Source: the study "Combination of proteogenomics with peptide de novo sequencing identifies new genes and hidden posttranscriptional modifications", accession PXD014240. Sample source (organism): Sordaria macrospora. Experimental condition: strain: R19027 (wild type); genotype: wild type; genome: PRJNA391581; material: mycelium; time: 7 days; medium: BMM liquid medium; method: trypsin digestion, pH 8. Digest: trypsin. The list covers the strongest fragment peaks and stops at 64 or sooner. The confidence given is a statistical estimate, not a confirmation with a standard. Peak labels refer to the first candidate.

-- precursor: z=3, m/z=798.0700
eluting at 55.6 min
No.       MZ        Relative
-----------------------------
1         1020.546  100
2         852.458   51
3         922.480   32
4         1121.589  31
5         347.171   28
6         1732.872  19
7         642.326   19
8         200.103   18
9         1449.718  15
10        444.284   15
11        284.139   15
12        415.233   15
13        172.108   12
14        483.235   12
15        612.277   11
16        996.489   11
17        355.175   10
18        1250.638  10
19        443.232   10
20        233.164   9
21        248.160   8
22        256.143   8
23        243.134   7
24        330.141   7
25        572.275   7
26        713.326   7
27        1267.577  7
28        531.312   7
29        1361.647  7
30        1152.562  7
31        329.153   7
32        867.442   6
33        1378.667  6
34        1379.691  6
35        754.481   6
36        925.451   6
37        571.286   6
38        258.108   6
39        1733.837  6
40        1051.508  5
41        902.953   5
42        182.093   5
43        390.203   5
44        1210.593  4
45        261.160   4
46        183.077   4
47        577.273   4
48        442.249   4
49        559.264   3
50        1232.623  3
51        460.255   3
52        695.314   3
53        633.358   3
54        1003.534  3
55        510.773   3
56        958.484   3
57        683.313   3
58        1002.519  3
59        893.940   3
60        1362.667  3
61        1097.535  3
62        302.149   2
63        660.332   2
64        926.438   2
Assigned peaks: 248.160 -> y2 +TK | 444.284 -> y4 +PV | 531.312 -> y5 +S | 852.458 -> y8 +PSH | 1020.546 -> y10 +PA | 510.773 -> y10^2 | 1121.589 -> y11 +T | 1250.638 -> y12 +E | 1449.718 -> y14 +AQ | 1732.872 -> y16 +PW | 200.103 -> b2 +QA | 347.171 -> b3 +F | 460.255 -> b4 +I | 660.332 -> b6 +EA | 1232.623 -> y12-18 | 893.940 -> y17-17^2 | 182.093 -> b2-18 | 183.077 -> b2-17 | 330.141 -> b3-17 | 442.249 -> b4-18 | 443.232 -> b4-17 | 571.286 -> b5-18 | 572.275 -> b5-17 | 642.326 -> b6-18 | 925.451 -> b8-18 | 926.438 -> b8-17 | 996.489 -> b9-18 | 172.108 -> a2 | 233.164 -> internal FI-28 | 243.134 -> internal IE | 256.143 -> internal PW-28 | 258.108 -> internal QE | 261.160 -> internal FI | 284.139 -> internal PW | 355.175 -> internal APW | 390.203 -> internal FIE | 483.235 -> internal PWAQ | 577.273 -> internal PAPSHS | 612.277 -> internal PWAQE | 713.326 -> internal PWAQET
Leading candidate: QAFIEAPWAQETPAPSHSPVTK
Est. probability: 99%
PTMs: none
Mass error: +0.9 ppm
Matched intensity: 78%
Cleavages seen: 12 of 21
From protein: Dihydrolipoamide acetyltransferase component of pyruvate dehydrogenase complex (SMACR_04361, A0A8S9A1K4)
Location: 199-220
Taxon: Sordaria macrospora
Neutral mass: 2391.188 Da